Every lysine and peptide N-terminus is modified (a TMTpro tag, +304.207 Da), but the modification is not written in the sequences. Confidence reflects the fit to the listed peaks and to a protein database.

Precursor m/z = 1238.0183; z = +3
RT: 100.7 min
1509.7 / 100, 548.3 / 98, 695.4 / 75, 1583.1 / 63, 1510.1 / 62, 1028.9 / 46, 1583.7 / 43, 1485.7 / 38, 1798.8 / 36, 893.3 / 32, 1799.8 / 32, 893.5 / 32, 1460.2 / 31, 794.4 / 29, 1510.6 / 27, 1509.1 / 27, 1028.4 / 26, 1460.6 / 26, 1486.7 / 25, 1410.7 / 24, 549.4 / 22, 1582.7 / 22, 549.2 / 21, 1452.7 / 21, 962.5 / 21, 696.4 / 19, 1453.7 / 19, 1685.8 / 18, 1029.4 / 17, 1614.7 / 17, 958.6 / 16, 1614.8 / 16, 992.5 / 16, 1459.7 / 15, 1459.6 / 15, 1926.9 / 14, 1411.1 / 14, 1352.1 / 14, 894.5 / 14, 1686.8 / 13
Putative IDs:
- GLIDGVVEADLVEALQEFGPISYVVVM[+15.9949]PK, 0.90
Mods: oxidation on M27; Theoretical neutral mass: 3711.0342 Da; Precursor mass error: -0.3 ppm; Protein match: Heterogeneous nuclear ribonucleoprotein L (HNRNPL, P14866); Protein positions: 108-136; Protein's organism: Homo sapiens; Precursor neutral mass: 3711.033 Da; Residues whose order the peaks leave open: G1-V7, E8-V12, P20-Y23, P28-K29
Peak annotations: y2+ 548.3 | y2+ 13C 549.2 | y3+ 695.4 | y3+ 13C 696.4 | y4+ 794.4 | y5+ 893.3 | b7+ 958.6 | y6+ 992.5 | b17++ 1028.9 | b24++ 1410.7 | y10+ 1452.7 | y10+ 13C 1453.7 | b25++ 1460.2 | b12+ 1485.7 | b12+ 13C 1486.7 | b26++ 1509.1 | y11+ 1509.7 | b27++ 1583.1 | b13+ 1614.7 | b14+ 1685.8 | b14+ 13C 1686.8 | b15+ 1798.8 | b15+ 13C 1799.8 | b16+ 1926.9

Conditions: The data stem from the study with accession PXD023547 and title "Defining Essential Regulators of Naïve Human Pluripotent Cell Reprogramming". Source species: Homo sapiens. Sample details: material: pluripotent stem cell chromatin; extract: anti-PCGF3+5 chromatin immunoprecipitation (RIME). Protein cleavage by trypsin. These are CID spectra acquired on Orbitrap Fusion Lumos. Fragment masses are of low resolution, good to about 0.5 m/z.